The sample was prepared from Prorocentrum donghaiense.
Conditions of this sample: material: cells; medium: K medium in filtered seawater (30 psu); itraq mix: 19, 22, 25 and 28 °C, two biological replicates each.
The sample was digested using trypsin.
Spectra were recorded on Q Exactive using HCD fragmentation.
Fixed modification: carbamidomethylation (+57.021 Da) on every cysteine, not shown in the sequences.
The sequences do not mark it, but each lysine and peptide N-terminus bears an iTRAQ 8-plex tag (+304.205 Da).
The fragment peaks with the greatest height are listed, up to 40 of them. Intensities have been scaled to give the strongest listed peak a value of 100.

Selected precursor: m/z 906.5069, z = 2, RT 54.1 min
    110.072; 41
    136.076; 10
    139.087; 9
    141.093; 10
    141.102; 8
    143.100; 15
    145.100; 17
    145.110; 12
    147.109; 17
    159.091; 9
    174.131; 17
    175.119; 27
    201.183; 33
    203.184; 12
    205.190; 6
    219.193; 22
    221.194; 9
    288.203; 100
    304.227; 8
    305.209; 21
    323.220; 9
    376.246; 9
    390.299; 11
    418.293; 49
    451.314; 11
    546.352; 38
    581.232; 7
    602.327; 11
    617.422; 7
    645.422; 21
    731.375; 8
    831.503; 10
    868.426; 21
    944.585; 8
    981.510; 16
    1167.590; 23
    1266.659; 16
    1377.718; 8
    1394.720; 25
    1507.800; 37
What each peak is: immonium H = 110.072; immonium W = 159.091; y1 = 175.119; y2 = 288.203; a1 = 390.299; b1 = 418.293; b2 = 546.352; y5 = 602.327; a3 = 617.422; b3 = 645.422; y6 = 731.375; b4 = 831.503; y7 = 868.426; b5 = 944.585; y8 = 981.510; y9 = 1167.590; y10 = 1266.659; y11 = 1394.720; b10-NH3 = 1507.800
Suggested sequence: IQVWLHEQADLR
Match confidence: very high, 99%
PTMs: only the fixed ones
Elemental formula: C75[13C]7H130N23[15N]O22
Calculated monoisotopic mass: 1810.9997 Da
Bonds covered: 9 of 11
From protein: Small nuclear ribonucleoprotein E (PCOR1329_LOCUS85101, A0ABN9YE81)
Residues: 29-40
Neutral mass: 1810.999 Da